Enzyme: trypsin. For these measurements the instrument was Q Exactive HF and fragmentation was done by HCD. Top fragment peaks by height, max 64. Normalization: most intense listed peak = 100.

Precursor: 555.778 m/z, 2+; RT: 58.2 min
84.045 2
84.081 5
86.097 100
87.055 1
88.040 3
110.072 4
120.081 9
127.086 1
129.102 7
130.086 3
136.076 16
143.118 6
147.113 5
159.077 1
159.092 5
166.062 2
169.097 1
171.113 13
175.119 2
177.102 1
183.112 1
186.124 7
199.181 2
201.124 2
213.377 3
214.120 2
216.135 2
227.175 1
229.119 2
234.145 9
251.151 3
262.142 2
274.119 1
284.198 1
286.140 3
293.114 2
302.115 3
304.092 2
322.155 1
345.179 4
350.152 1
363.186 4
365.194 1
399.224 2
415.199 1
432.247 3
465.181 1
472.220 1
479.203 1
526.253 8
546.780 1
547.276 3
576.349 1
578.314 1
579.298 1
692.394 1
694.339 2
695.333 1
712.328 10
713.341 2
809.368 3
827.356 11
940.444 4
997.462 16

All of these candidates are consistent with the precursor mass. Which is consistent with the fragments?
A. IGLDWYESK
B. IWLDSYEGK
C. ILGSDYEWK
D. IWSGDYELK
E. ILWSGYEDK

Answer: A
b and y ions that find a matching peak: 11 for A, 2 for B, 5 for C, 2 for D and 4 for E.

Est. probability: 99%
Peak annotations:
m/z 86.097: immonium L/I
m/z 997.462: y8
m/z 136.076: immonium Y
m/z 171.113: b2
m/z 827.356: y6
m/z 712.328: y5
m/z 234.145: y2
m/z 526.253: y4
m/z 129.102: y1-H2O
m/z 143.118: a2
m/z 147.113: y1
m/z 159.092: immonium W
m/z 84.081: immonium K-NH3
m/z 345.179: y3-H2O
m/z 363.186: y3
m/z 940.444: y7
m/z 286.140: GLD internal
m/z 130.086: y1-NH3
m/z 302.115: DW internal
m/z 88.040: immonium D
m/z 201.124: LD-CO internal
m/z 229.119: LD internal
m/z 399.224: b4
m/z 216.135: y2-H2O
m/z 293.114: YE internal
m/z 84.045: immonium E-H2O
m/z 415.199: LDW internal
m/z 472.220: GLDW internal
m/z 322.155: WY-CO internal
m/z 350.152: WY internal
m/z 274.119: DW-CO internal
m/z 284.198: b3